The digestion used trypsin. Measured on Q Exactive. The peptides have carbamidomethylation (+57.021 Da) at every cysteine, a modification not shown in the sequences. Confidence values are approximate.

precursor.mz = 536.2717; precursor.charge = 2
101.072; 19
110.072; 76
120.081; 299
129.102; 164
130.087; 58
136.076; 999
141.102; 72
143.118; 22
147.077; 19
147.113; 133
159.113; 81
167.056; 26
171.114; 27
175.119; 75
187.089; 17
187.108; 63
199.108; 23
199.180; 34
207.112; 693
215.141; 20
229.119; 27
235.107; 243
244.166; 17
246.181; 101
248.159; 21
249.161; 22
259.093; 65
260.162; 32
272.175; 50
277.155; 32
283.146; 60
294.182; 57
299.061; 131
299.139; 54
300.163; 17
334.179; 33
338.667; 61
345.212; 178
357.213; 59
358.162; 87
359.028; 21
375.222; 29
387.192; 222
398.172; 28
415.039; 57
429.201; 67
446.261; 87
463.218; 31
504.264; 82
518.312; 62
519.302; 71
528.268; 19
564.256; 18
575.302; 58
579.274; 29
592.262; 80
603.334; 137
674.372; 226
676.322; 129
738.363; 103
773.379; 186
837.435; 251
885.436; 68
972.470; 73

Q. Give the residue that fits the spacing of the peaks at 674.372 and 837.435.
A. The two peaks differ by 163.063; this matches tyrosine (Y), residue mass 163.063.

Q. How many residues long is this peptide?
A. Residues: 9.

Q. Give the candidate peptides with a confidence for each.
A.
1) AYYAVEEVK, probability 99%

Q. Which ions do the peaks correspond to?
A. y1 (147.113) | y2 (246.181) | y3 (375.222) | y4 (504.264) | y5 (603.334) | y6 (674.372) | y7 (837.435) | b2 (235.107) | b3 (398.172) | y1-H2O (129.102) | y1-NH3 (130.087) | y3-H2O (357.213) | a2 (207.112) | internal AV-CO (143.118) | internal AV (171.114) | internal VE (229.119) | internal EE (259.093) | internal YAV (334.179) | internal VEE (358.162) | internal AVEE (429.201) | internal YAVE (463.218) | immonium Y (136.076)

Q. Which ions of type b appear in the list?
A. b2 and b3.

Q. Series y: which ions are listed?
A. y1, y2, y3, y4, y5, y6 and y7.

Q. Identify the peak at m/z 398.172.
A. m/z 398.172, ion b3, the first 3 residues (AYY), charge 1+.

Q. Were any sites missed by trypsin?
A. None.